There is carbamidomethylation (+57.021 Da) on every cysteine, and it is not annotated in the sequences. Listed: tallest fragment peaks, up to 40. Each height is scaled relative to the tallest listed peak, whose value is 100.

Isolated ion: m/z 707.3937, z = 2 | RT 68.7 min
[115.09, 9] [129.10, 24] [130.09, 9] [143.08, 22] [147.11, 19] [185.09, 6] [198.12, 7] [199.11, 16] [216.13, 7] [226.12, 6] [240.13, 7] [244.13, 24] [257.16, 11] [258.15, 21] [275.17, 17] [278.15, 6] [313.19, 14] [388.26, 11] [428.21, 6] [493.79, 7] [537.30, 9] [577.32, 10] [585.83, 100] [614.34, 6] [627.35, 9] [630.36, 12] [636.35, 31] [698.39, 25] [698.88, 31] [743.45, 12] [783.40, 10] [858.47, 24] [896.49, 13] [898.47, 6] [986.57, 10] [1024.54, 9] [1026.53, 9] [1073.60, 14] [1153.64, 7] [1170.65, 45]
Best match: AATPSKDINQLQK (secure)
Elemental formula: C60H104N18O21
Monoisotopic mass: 1412.7623 Da
Precursor error: +7.4 ppm
Bond coverage: 11 of 12
Protein: Villin-like protein (VILL, O15195)
Residues: 236-248
Species: Homo sapiens
Annotation: 115.09: a2, 129.10: y1-H2O, 130.09: y1-NH3, 143.08: b2, 147.11: y1, 185.09: internal PS, 199.11: internal TP, 216.13: a3, 226.12: b3-H2O, 244.13: b3, 257.16: y2-H2O, 258.15: y2-NH3, 275.17: y2, 313.19: internal PSK, 388.26: y3, 428.21: b5, 493.79: y8++, 537.30: y9++, 577.32: y10-NH3++, 585.83: y10++, 627.35: y11-H2O++, 630.36: y5, 636.35: y11++, 698.39: prec-H2O++, 698.88: prec-H2O++ isotope, 743.45: y6, 858.47: y7, 898.47: b9, 986.57: y8, 1026.53: b10, 1073.60: y9, 1170.65: y10

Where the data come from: Biological source: Homo sapiens. Proteins were cut into peptides with trypsin. Fragmentation by HCD.